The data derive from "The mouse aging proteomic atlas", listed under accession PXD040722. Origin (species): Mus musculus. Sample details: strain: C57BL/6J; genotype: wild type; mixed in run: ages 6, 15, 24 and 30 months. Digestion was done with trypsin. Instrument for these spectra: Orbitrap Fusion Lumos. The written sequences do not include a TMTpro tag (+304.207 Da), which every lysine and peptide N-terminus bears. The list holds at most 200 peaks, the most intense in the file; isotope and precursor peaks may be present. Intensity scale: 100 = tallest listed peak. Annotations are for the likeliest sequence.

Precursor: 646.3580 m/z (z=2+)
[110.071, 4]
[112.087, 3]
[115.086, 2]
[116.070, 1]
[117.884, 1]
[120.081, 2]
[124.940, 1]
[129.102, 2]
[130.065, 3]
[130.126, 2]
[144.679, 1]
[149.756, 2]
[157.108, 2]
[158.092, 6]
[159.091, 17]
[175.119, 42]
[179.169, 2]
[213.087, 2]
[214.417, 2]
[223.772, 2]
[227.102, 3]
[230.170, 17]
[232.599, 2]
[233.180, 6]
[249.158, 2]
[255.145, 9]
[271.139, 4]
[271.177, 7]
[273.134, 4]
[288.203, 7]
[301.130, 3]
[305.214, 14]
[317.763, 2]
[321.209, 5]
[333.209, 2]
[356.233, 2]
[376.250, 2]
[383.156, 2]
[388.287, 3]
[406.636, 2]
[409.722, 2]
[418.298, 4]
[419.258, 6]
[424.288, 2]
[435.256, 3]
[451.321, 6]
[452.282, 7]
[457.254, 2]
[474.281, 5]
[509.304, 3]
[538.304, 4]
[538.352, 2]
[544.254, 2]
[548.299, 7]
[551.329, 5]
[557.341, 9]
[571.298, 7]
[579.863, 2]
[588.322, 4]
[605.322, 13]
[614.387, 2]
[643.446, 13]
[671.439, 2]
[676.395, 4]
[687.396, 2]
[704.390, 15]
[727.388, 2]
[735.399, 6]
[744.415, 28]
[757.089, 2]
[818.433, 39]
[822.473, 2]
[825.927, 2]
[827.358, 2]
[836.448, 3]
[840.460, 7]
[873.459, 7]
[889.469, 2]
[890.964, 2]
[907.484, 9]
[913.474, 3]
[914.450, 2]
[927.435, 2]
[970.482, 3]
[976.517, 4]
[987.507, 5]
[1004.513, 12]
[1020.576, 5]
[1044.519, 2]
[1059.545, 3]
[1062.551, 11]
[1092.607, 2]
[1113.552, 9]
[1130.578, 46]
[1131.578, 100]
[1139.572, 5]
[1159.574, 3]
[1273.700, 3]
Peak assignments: [(175.119, "y1 +R"), (288.203, "y2 +L"), (474.281, "y3 +W"), (588.322, "y4 +N"), (687.396, "y5 +V"), (744.415, "y6 +G"), (873.459, "y7 +E"), (419.258, "b1 +N"), (548.299, "b2 +E"), (605.322, "b3 +G"), (704.390, "b4 +V"), (818.433, "b5 +N"), (1004.513, "b6 +W"), (157.108, "y1-H2O"), (158.092, "y1-NH3"), (271.177, "y2-NH3"), (457.254, "y3-NH3"), (571.298, "y4-NH3"), (727.388, "y6-NH3"), (676.395, "a4"), (976.517, "a6"), (271.139, "internal-GVN"), (112.087, "immonium R-NH3"), (159.091, "immonium W"), (305.214, "tag ion")]
ID: NEGVNWLR (99%)
Modifications: only the fixed ones
Backbone bonds with an ion: 7 of 7
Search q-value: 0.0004
Organism: Mus musculus